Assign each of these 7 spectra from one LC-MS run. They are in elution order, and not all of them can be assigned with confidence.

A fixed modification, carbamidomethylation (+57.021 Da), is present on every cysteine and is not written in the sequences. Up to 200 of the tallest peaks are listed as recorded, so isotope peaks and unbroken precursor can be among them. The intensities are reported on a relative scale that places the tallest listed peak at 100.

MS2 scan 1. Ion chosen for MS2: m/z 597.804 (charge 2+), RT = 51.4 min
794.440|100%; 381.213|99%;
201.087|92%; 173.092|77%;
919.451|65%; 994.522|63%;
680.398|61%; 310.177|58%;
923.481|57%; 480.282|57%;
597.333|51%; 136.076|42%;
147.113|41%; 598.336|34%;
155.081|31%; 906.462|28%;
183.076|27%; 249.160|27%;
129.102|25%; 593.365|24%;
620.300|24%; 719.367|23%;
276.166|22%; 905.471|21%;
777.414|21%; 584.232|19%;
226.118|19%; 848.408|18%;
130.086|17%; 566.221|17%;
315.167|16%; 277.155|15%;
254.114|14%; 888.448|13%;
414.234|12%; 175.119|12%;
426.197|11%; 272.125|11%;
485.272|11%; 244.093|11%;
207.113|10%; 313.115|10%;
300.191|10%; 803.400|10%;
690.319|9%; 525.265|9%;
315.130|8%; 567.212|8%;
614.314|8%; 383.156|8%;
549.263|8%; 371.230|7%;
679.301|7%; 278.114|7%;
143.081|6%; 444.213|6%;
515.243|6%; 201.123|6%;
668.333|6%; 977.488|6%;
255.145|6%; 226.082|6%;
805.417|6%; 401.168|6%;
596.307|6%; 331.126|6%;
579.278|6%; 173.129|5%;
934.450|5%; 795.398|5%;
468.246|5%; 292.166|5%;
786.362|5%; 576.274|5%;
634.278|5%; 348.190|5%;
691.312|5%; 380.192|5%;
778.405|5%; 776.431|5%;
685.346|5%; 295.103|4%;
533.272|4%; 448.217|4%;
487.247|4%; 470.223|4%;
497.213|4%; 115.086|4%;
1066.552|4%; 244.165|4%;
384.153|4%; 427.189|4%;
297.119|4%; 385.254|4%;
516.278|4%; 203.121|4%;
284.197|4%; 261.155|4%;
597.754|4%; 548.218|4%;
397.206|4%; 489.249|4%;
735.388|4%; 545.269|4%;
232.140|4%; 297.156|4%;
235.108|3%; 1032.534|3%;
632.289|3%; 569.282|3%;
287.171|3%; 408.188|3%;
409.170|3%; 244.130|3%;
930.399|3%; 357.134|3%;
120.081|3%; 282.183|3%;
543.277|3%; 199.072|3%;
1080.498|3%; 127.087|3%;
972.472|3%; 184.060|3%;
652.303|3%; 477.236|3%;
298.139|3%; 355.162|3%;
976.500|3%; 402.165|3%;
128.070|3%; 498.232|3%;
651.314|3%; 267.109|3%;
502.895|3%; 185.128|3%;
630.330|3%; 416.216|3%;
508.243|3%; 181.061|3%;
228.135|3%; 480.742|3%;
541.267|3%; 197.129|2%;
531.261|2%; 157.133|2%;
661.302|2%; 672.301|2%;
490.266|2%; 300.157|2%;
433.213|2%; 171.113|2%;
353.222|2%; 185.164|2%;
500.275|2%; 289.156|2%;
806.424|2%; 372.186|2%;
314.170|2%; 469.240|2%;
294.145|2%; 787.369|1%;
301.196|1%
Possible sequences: unassigned
Neutral mass: 1193.593 Da

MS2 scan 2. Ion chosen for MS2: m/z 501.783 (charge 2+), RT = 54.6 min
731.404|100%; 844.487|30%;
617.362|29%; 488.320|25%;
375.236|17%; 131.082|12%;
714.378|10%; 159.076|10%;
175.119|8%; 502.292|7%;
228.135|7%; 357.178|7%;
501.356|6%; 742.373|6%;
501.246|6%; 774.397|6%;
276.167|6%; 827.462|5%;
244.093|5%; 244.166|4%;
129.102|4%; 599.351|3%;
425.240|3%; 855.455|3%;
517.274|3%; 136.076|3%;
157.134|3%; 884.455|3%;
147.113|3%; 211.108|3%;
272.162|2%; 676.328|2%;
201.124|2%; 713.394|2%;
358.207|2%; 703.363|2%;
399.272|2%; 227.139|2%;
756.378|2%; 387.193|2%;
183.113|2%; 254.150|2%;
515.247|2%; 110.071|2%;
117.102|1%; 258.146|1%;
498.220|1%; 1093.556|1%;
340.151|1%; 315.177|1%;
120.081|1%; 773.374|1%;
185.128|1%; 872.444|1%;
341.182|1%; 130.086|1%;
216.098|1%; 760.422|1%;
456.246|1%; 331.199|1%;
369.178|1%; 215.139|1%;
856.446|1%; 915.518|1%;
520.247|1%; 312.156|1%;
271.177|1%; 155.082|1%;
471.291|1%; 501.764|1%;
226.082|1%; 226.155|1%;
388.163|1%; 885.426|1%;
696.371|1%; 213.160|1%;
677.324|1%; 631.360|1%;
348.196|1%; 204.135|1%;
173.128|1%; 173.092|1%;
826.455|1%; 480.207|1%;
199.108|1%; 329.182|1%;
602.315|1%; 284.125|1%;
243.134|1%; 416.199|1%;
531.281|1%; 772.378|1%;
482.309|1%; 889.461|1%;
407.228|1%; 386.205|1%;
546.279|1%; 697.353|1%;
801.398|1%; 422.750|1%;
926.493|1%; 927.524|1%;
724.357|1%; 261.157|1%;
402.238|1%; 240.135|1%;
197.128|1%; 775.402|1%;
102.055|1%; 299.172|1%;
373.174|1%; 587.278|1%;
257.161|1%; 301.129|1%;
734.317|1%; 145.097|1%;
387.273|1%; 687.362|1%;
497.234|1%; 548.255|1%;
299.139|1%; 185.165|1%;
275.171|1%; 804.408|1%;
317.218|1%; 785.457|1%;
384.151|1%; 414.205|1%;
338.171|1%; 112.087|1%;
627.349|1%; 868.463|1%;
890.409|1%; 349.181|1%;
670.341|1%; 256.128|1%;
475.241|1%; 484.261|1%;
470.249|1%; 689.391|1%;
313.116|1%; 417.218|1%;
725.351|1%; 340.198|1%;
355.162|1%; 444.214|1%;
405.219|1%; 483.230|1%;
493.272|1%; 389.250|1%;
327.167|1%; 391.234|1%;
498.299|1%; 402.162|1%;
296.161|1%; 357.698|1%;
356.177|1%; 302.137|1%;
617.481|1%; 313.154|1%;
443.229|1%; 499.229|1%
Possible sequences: none found
Neutral mass: 1001.551 Da

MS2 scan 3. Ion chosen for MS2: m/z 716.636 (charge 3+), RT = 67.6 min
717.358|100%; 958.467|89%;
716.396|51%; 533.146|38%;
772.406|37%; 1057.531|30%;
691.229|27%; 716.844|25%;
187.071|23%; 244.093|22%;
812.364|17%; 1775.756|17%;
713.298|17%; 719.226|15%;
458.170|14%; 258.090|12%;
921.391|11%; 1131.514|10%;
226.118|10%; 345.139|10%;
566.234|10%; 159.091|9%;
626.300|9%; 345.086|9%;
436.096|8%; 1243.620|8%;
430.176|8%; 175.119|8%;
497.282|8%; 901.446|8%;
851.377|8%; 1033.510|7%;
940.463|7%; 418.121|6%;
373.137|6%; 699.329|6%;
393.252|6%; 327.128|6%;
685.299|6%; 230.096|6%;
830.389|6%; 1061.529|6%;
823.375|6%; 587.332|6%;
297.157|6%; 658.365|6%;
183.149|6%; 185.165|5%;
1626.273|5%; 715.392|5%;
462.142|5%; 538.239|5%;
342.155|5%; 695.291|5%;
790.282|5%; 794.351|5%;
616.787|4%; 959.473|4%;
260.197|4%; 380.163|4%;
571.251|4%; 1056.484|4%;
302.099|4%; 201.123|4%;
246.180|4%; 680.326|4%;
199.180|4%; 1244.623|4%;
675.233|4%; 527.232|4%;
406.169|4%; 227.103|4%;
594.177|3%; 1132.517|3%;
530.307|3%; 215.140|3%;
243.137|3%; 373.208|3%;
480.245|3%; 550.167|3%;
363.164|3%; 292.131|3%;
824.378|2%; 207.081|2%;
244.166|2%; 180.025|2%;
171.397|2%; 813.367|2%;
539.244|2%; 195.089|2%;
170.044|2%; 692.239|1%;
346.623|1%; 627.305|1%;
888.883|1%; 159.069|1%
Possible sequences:
1) AN[Deamidated]GEPCCDWVGEGGAGHFVK - 0.95
Neutral mass: 2146.886 Da; Stretches of unproven order: A1-N2, P5-D8, V19-K20
Ions assigned: 159.091 is imm W | 170.044 is b2-NH3 | 187.071 is b2 | 244.093 is b3 | 246.180 is y2 | 302.099 is int(N[Deamidated]GE) | 342.155 is int(GHF) | 345.139 is a4 | 373.137 is b4 | 393.252 is y3 | 418.121 is int(PCC) | 436.096 is int(CCD) | 462.142 is int(CDW) | 530.307 is y4 | 533.146 is int(PCCD) | 587.332 is y5 | 658.365 is y6 | 719.226 is int(PCCDW) | 772.406 is y8 | 901.446 is y9 | 940.463 is y10-H2O | 958.467 is y10 | 959.473 is y10 13C | 1057.531 is y11 | 1243.620 is y12 | 1244.623 is y12 13C | 1775.756 is y16

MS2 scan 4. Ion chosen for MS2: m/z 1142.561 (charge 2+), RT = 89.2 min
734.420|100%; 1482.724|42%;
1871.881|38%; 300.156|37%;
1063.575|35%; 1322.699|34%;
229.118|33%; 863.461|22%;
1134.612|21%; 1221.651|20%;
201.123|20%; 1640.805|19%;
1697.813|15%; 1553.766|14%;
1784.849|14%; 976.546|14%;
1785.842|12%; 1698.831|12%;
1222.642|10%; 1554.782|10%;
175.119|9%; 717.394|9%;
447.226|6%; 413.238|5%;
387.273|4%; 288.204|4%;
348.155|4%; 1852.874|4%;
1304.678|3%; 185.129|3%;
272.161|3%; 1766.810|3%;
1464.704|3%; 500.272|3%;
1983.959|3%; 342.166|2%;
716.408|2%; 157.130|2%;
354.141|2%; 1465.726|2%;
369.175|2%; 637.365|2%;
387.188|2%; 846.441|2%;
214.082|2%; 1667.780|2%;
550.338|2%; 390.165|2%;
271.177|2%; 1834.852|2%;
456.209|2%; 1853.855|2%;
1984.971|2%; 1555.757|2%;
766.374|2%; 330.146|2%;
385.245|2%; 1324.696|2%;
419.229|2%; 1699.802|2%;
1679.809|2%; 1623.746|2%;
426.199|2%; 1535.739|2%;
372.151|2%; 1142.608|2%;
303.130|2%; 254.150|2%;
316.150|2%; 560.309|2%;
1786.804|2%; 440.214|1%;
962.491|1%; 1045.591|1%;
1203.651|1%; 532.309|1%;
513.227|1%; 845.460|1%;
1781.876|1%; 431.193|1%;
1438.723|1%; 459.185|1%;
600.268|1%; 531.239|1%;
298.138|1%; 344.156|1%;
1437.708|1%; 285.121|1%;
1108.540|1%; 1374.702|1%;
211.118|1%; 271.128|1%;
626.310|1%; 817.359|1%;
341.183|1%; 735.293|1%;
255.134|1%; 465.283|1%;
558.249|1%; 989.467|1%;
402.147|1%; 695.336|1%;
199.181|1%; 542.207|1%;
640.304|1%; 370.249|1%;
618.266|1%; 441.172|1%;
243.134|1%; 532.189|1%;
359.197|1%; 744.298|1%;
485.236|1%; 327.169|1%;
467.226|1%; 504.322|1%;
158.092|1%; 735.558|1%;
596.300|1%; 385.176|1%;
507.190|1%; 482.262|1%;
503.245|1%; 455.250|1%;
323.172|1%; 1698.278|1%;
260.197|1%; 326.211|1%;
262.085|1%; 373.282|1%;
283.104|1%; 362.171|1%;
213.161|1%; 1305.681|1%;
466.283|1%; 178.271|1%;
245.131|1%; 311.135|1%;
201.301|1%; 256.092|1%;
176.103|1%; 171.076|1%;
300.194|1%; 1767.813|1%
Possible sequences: unassigned
Neutral mass: 2283.107 Da

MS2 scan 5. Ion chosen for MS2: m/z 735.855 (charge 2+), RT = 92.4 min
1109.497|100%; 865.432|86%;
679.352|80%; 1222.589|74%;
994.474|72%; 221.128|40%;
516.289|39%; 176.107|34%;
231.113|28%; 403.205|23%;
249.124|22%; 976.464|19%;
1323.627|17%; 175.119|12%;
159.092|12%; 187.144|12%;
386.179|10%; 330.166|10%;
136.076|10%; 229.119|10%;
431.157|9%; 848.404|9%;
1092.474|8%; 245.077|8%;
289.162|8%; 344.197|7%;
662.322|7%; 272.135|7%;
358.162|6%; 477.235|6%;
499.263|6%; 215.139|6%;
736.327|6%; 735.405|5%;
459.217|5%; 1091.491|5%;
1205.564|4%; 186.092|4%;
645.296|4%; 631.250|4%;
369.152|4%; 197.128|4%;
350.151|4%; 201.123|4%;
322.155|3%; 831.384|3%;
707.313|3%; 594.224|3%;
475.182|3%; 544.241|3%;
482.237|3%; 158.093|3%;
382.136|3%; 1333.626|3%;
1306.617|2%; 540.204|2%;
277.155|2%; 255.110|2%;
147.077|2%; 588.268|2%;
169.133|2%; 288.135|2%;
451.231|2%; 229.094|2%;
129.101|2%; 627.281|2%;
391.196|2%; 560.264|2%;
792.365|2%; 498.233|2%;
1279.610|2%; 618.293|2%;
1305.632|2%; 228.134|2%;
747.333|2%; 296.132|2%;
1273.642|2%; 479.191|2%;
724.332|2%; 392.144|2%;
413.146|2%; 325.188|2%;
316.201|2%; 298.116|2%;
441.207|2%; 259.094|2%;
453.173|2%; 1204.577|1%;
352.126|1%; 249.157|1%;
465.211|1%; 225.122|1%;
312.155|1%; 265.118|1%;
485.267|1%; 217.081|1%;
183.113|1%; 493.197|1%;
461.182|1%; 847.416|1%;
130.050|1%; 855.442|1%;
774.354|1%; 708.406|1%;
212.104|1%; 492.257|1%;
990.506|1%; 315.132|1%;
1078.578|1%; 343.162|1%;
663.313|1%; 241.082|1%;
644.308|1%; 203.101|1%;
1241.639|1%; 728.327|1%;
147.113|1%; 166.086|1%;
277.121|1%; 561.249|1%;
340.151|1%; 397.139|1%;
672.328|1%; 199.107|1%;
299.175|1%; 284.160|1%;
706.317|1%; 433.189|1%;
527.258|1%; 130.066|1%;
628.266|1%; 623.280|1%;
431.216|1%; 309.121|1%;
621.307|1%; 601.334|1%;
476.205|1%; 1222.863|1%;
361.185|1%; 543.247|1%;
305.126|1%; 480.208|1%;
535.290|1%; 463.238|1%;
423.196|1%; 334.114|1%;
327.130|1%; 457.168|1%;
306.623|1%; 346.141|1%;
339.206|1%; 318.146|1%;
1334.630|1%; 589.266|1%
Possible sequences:
1) FTLN[Deamidated]EWYLNNR - 0.99
Neutral mass: 1469.695 Da; Stretches of unproven order: none
Ions assigned: 136.076 is imm Y | 158.093 is y1-NH3 | 159.092 is imm W | 175.119 is y1 | 187.144 is int(TL-CO) | 197.128 is int(TL-H2O) | 201.123 is int(LN[Deamidated]-CO) | 215.139 is int(TL) | 217.081 is int(N[Deamidated]E-CO) | 221.128 is a2 | 228.134 is int(LN) | 229.094 is int(NN) | 229.119 is int(LN[Deamidated]) | 231.113 is b2-H2O | 245.077 is int(N[Deamidated]E) | 249.124 is b2 | 272.135 is y2-NH3 | 277.155 is int(YL) | 289.162 is y2 | 312.155 is int(TLN[Deamidated]-H2O) | 322.155 is int(WY-CO) | 330.166 is int(TLN[Deamidated]) | 340.151 is int(LN[Deamidated]E-H2O) | 344.197 is b3-H2O | 350.151 is int(WY) | 358.162 is int(LN[Deamidated]E) | 386.179 is y3-NH3 | 391.196 is int(YLN) | 403.205 is y3 | 413.146 is int(N[Deamidated]EW-H2O) | 431.157 is int(N[Deamidated]EW) | 461.182 is int(EWY-H2O) | 463.238 is int(WYL) | 477.235 is b4 | 479.191 is int(EWY) | 499.263 is y4-NH3 | 516.289 is y4 | 544.241 is int(LN[Deamidated]EW) | 588.268 is b5-H2O | 589.266 is b5-H2O 13C | 594.224 is int(N[Deamidated]EWY) | 662.322 is y10++ | 679.352 is y5 | 774.354 is b6-H2O | 848.404 is y6-NH3 | 865.432 is y6 | 976.464 is y7-H2O | 994.474 is y7 | 1091.491 is y8-H2O | 1092.474 is y8-NH3 | 1109.497 is y8 | 1204.577 is y9-H2O | 1205.564 is y9-NH3 | 1222.589 is y9 | 1305.632 is y10-H2O | 1306.617 is y10-NH3 | 1323.627 is y10

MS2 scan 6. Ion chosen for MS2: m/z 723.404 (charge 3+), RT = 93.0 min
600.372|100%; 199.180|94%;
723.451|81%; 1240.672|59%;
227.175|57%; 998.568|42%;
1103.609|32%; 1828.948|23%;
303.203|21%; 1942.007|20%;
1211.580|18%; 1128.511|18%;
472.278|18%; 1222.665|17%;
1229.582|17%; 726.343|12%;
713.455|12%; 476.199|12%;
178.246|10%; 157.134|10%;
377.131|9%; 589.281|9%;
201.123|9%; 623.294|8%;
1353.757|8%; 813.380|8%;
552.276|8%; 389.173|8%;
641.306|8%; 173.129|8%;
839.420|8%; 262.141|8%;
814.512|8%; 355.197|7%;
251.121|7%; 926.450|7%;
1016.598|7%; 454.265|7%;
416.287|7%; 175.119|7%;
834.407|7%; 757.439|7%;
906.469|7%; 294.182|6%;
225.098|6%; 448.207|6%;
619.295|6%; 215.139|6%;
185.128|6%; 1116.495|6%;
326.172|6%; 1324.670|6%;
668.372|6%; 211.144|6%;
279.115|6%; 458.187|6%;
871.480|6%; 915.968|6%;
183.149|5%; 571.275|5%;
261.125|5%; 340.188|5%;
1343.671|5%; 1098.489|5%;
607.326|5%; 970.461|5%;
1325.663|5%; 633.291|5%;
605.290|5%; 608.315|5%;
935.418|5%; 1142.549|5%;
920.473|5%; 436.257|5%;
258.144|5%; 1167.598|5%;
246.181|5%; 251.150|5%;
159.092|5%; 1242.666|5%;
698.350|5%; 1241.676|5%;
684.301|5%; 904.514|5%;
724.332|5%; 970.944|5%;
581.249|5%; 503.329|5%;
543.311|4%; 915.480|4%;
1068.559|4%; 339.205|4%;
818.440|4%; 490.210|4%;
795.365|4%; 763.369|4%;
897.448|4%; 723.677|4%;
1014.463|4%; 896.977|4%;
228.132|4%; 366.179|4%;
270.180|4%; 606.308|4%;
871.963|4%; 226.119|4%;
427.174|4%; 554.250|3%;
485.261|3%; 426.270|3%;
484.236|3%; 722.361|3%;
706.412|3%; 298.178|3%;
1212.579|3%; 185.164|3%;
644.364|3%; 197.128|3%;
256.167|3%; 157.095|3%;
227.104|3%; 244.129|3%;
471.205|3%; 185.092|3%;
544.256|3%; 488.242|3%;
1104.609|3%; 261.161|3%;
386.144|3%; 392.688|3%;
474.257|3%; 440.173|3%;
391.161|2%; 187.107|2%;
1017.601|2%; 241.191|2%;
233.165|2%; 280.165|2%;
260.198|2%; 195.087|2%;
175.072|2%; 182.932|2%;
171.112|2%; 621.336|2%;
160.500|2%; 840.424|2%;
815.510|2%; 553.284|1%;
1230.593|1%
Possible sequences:
1) LLISSSDVIHSW[Oxidation]TIPSIGVK - 0.75
Neutral mass: 2167.190 Da
Ions assigned: 159.092 is imm W | 171.112 is int(IG) | 173.129 is int(IS-CO) | 175.072 is int(SS) | 183.149 is int(IP-CO) | 185.092 is int(PS) | 197.128 is int(TI-H2O) | 199.180 is a2 | 201.123 is int(IS) | 211.144 is int(IP) | 215.139 is int(TI) | 225.098 is int(HS) | 227.175 is b2 | 246.181 is y2 | 251.150 is int(IH) | 258.144 is int(SIG) | 270.180 is int(IGV) | 280.165 is int(IPS-H2O) | 298.178 is int(IPS) | 303.203 is y3 | 355.197 is int(PSIG) | 377.131 is int(SSSD) | 391.161 is int(SW[Oxidation]T) | 416.287 is y4 | 427.174 is int(HSW[Oxidation]) | 454.265 is int(PSIGV) | 600.372 is y6 | 668.372 is y12-H2O++ | 713.455 is y7 | 814.512 is y8 | 815.510 is y8 13C | 906.469 is y17-NH3++ | 998.568 is y9-H2O | 1103.609 is y10 | 1104.609 is y10 13C | 1222.665 is y11-H2O | 1240.672 is y11 | 1241.676 is y11 13C | 1353.757 is y12 | 1828.948 is y17

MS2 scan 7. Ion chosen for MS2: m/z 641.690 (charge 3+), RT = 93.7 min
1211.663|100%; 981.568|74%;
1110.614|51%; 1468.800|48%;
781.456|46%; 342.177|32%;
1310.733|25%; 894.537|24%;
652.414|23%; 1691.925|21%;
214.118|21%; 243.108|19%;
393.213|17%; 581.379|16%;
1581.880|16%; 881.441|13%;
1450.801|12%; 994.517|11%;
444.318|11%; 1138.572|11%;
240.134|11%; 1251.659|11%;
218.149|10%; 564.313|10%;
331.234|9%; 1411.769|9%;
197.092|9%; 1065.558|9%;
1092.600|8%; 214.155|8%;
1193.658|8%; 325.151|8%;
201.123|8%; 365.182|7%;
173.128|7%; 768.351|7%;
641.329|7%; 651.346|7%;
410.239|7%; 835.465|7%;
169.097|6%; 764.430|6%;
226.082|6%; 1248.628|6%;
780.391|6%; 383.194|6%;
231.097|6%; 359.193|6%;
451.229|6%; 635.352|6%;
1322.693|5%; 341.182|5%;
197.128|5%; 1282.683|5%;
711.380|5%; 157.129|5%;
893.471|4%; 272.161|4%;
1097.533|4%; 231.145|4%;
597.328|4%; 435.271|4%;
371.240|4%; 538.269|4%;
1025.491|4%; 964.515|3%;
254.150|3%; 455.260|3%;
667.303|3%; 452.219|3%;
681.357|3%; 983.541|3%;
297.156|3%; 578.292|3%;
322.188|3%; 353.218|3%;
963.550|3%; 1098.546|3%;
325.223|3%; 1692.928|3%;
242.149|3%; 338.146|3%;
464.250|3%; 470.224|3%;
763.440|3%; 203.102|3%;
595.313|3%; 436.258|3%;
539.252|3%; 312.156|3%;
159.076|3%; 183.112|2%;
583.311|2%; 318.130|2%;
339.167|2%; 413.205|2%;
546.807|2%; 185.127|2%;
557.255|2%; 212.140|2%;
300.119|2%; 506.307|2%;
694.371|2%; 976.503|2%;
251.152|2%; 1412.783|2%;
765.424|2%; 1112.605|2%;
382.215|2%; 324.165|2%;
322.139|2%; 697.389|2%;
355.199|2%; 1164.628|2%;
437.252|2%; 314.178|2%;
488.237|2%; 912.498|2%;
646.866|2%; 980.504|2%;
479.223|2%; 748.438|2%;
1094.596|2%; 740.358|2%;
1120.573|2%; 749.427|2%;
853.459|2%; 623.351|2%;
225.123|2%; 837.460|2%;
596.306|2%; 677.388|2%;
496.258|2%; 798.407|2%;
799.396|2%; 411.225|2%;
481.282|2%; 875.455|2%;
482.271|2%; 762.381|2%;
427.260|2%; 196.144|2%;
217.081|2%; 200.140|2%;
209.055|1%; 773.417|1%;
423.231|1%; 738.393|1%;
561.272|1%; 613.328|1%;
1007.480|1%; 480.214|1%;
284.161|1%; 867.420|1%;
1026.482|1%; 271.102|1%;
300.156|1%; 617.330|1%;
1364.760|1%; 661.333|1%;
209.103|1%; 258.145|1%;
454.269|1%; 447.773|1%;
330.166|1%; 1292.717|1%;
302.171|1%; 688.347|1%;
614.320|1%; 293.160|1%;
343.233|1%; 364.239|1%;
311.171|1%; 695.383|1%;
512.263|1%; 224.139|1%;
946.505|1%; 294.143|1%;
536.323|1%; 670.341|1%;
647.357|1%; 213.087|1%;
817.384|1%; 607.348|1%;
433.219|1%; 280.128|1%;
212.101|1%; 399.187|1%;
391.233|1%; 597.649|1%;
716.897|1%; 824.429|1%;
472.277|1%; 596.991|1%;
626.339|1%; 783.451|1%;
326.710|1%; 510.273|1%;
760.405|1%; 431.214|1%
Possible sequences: not identified
Neutral mass: 1922.048 Da

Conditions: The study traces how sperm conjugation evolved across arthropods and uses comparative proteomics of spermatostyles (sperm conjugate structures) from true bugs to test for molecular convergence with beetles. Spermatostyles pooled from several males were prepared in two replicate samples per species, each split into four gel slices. Recorded for this sample: organism: Lepyronia quadrangularis; material: spermatostyles (pooled from several males); extract: SDS-PAGE gel slice, in-gel tryptic digest; fraction: gel slice 3. Cleaved with trypsin. Spectra were acquired on Orbitrap Fusion Lumos.